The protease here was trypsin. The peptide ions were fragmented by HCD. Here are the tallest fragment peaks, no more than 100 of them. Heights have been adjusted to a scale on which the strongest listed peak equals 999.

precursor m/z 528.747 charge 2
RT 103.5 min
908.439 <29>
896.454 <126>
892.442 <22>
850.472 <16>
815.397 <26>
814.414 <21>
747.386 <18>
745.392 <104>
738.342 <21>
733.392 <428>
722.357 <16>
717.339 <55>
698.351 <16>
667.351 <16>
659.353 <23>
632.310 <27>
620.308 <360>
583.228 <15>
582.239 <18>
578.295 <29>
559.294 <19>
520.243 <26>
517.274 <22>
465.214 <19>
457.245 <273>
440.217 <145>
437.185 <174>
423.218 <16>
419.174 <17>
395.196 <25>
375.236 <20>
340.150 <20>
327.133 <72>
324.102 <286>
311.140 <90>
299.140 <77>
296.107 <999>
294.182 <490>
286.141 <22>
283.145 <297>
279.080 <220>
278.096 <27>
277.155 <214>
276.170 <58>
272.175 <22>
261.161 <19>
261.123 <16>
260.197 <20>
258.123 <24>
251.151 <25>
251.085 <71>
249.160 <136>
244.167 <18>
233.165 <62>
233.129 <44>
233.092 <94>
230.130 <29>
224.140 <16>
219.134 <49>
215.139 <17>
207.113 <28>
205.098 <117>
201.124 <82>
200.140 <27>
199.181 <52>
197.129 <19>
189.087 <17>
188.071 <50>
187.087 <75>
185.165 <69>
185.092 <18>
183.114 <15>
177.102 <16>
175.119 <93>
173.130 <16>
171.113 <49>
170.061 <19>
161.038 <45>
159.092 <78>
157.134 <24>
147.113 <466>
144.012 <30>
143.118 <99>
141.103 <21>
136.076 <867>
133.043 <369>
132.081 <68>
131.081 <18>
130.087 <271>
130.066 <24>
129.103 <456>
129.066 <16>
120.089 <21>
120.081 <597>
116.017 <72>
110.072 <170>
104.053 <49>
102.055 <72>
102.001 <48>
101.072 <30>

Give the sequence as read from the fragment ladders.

Since the precursor at m/z 528.747 has charge 2+, its neutral mass is 1055.479 Da.

y ladder (C-terminus first), start = water + proton (19.018):
y1 147.113: +128.095 = K
y2 294.182: +147.069 = F
y3 457.245: +163.063 = Y
y4 620.308: +163.063 = Y
y5 733.392: +113.084 = L/I
y6 896.454: +163.062 = Y
End of the y ladder to MH+: 160.03 = C(+57.02)

b-ion ladder, read starting at the N-terminus, from a single proton (1.007):
b2 324.102: +323.095 = a gap consistent with C(+57.02) + Y
b3 437.185: +113.083 = L/I

The peptide matched here is C[Carbamidomethyl]YLYYFK; its mass is calculated as 1055.479 Da. These steps cannot tell L from I.

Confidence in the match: high, 99%
Peak identities: 296.107 = a2 | 136.076 = Y immonium | 120.081 = F immonium | 294.182 = y2 | 147.113 = y1 | 129.103 = y1-H2O | 733.392 = y5 | 133.043 = a1 | 620.308 = y4 | 283.145 = YF-CO internal | 324.102 = b2 | 457.245 = y3 | 130.087 = y1-NH3 | 277.155 = y2-NH3 | 437.185 = b3 | 440.217 = y3-NH3 | 896.454 = y6 | 311.140 = YF internal | 299.140 = YY-CO internal | 327.133 = YY internal | 276.170 = y2-H2O | 582.239 = b4-H2O | 419.174 = b3-H2O